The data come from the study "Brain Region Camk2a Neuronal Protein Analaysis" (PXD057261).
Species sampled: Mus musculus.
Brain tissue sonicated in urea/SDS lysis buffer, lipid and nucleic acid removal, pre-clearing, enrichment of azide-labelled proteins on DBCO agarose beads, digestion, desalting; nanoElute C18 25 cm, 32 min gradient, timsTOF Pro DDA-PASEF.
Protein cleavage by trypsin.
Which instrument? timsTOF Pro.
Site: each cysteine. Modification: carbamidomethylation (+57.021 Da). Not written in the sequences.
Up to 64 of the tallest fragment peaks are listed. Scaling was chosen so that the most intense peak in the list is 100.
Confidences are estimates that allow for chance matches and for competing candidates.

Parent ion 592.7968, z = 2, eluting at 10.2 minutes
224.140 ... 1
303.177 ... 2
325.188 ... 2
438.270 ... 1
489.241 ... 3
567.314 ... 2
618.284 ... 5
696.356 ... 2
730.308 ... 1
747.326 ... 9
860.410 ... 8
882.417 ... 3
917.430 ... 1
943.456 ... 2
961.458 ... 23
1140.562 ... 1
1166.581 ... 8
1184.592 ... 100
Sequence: not identified
Observed mass: 1183.579 Da